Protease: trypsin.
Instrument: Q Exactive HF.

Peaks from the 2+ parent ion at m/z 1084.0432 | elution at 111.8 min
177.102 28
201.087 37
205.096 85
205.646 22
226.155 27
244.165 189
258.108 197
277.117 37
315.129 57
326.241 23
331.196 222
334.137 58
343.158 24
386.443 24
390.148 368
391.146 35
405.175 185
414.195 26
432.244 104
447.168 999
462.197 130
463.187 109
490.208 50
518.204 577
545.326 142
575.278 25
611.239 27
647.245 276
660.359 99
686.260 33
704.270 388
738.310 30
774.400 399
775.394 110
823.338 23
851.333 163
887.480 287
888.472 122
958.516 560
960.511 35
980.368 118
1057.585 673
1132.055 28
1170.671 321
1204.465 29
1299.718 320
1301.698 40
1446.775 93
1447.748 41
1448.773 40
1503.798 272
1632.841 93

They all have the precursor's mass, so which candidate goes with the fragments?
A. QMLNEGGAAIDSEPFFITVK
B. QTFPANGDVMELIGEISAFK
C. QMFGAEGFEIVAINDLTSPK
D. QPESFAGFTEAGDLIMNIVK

QMFGAEGFEIVAINDLTSPK, option C. Matches among the b and y ions: 0 for A, 0 for B, 14 for C and 0 for D.

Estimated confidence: 99%
Assigned peaks: 447.168 [b4-NH3+], 1057.585 [y10+], 518.204 [b5-NH3+], 958.516 [y9+], 774.400 [y7+], 704.270 [b7-NH3+], 390.148 [b3-NH3+], 1170.671 [y11+], 1299.718 [y12+], 887.480 [y8+], 647.245 [b6-NH3+], 1503.798 [y14+], 331.196 [y3+], 258.108 [int GAE], 244.165 [y2+], 405.175 [int FGAE], 851.333 [b8-NH3+], 545.326 [y5+], 432.244 [y4+], 660.359 [y6+], 1632.841 [y15+], 1446.775 [y13+], 205.096 [int FG], 334.137 [int EGF], 315.129 [int GAEG], 277.117 [int FE], 201.087 [int AE], 177.102 [int FG-CO], 226.155 [y2-H2O+], 414.195 [int AIND], 343.158 [int IND]